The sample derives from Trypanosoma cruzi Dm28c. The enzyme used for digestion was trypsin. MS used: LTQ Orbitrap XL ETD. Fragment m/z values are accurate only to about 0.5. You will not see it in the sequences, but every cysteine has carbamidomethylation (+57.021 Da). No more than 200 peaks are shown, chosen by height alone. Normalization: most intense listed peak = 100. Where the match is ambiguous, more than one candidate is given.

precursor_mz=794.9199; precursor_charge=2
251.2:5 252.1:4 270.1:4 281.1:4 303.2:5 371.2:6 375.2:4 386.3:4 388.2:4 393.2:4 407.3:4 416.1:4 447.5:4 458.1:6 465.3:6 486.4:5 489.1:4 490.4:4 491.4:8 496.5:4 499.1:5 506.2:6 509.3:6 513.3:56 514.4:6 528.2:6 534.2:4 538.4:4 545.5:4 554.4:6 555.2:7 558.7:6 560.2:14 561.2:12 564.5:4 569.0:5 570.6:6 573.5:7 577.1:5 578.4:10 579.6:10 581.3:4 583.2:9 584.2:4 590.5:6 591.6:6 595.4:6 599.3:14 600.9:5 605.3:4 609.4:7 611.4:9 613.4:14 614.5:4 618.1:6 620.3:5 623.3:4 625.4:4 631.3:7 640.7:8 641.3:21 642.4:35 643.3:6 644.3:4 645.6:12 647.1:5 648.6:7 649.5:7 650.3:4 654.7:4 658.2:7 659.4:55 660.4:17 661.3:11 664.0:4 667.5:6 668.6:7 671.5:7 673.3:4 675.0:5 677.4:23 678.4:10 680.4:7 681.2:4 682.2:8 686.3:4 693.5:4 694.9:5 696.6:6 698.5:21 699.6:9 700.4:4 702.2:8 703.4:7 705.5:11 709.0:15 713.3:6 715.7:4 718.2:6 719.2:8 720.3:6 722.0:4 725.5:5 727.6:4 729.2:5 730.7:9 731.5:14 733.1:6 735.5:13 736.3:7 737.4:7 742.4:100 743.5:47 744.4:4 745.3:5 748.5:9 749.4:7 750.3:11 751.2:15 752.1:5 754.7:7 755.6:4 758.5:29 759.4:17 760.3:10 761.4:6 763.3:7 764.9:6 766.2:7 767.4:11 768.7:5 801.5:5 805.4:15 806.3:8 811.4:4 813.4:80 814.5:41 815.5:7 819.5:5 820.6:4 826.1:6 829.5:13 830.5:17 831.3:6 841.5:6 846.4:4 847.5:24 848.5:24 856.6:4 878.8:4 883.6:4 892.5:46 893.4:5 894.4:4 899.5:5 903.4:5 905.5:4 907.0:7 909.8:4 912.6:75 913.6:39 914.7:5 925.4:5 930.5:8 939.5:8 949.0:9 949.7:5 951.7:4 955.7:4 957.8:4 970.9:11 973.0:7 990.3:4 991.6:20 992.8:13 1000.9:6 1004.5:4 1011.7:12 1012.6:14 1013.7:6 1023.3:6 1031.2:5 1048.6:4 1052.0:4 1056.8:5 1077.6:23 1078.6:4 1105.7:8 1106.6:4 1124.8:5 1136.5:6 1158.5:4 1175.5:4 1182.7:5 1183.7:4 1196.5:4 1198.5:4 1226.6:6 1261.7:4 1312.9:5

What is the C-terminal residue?
Arginine, i.e. R.

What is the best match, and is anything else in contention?
SVYDLVVAPVDAAGGR 99%

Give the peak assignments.
b4 (465.3) | b5 (578.4) | b6-H2O (659.4) | b6-H2O isotope (660.4) | b6 (677.4) | b6 isotope (678.4) | y8 (742.4) | y8 isotope (743.5) | a7 (748.5) | b7-H2O (758.5) | b7-H2O isotope (759.4) | y9 (813.4) | y9 isotope (814.5) | b8-H2O (829.5) | b8 (847.5) | y10 (912.6) | y10 isotope (913.6) | y11 (1011.7)

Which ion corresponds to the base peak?
For m/z 742.4, the assignment is y8: the last 8 residues (PVDAAGGR), charge 1+.

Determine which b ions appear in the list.
b4, b5, b6 and b8.